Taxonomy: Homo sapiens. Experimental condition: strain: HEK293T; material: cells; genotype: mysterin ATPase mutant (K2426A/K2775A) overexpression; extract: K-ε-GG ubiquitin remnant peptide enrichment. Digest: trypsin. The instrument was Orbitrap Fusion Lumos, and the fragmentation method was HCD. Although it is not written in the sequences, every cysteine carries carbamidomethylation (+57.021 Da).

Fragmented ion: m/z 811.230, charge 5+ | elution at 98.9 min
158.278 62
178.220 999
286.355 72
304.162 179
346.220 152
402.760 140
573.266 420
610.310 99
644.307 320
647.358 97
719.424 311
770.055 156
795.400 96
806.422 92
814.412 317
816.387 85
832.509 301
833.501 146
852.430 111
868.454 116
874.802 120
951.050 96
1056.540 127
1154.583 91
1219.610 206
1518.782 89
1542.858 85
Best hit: AGLLHNILPSQSTDLHHSVGTELLSLVYK(gg)GIAPGDER
Match confidence: 0.90
Bonds covered: 10 of 36
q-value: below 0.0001
Taxon: Homo sapiens
Order taken from the database: A1-I7, P9-E22, S25-V27, G30-I31, P33-D35, E36-R37
Marked peaks: 573.266 (y5); 644.307 (y6); 814.412 (y8); 719.424 (b7); 832.509 (b8); 1219.610 (y10); 304.162 (y2); 770.055 (b22 3+); 1056.540 (y9); 610.310 (y10 2+); 1154.583 (b22 2+); 1518.782 (y13); 1542.858 (b15-H2O)